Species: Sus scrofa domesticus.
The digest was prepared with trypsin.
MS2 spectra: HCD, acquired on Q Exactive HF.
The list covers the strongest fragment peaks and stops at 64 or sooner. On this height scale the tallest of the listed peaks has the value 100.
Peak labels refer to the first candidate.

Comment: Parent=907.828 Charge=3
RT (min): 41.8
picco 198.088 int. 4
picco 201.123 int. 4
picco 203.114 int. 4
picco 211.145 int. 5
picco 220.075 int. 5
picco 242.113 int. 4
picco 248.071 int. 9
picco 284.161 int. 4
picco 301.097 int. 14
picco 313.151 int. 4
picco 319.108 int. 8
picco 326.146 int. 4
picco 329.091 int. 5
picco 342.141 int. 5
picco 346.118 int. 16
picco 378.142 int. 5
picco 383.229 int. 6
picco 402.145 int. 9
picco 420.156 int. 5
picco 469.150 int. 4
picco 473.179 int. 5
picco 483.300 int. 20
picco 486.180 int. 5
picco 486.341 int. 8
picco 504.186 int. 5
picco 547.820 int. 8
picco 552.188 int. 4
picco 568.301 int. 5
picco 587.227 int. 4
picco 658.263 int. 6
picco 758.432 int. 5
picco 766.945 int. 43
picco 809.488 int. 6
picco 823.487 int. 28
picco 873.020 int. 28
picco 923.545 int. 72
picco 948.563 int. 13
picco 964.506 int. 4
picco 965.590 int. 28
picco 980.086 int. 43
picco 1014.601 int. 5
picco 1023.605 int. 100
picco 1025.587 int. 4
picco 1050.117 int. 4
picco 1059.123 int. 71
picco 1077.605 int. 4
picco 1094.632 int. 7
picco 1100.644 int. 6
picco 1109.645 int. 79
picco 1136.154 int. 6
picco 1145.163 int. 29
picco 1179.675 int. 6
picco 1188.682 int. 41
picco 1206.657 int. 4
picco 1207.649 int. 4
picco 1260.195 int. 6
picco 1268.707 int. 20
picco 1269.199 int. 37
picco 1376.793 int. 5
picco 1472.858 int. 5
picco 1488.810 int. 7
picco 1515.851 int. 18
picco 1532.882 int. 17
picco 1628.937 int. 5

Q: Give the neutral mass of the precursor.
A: 2720.462 Da. Working: subtract the proton mass 1.00728 from the m/z, then multiply by 3.

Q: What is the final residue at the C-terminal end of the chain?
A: Arginine (R).

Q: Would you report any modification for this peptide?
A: Yes: carbamidomethylation on C3.

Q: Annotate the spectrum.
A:
- y4, 486.341
- y8, 965.590
- y8^2, 483.300
- y9 +E, 1094.632
- y9^2, 547.820
- y13, 1532.882
- y13^2, 766.945
- y14^2 +L, 823.487
- y15^2 +V, 873.020
- y16^2 +T, 923.545
- y17^2 +L, 980.086
- y18^2 +S, 1023.605
- y19^2 +A, 1059.123
- y20^2 +T, 1109.645
- y21^2 +A, 1145.163
- y22^2 +S, 1188.682
- y23^2 +C[Carbamidomethyl], 1268.707
- b3 +GQC[Carbamidomethyl], 346.118
- b5 +SA, 504.186
- y8-NH3, 948.563
- y9-NH3, 1077.605
- y10-NH3, 1206.657
- y13-NH3, 1515.851
- y13-NH3^2, 758.432
- y14-NH3, 1628.937
- y18-H2O^2, 1014.601
- y19-H2O^2, 1050.117
- y20-H2O^2, 1100.644
- y21-H2O^2, 1136.154
- y22-H2O^2, 1179.675
- b3-NH3, 329.091
- b5-H2O, 486.180
- b6-H2O, 587.227
- b7-H2O, 658.263
- int SL, 201.123
- int LP, 211.145
- int C[Carbamidomethyl]S-CO, 220.075
- int C[Carbamidomethyl]S, 248.071
- int C[Carbamidomethyl]SA-H2O, 301.097
- int C[Carbamidomethyl]SA, 319.108
- int C[Carbamidomethyl]SAT, 420.156
- int PLVEE, 568.301
- y23^2 13C, 1269.199

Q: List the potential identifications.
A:
1. GQC[Carbamidomethyl]SATASLTVLPLVEEPPREVVLR [secure]

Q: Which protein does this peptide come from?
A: Titin (A0A8D0P1X1), residues 26823 to 26847 (shared; other genes: 18).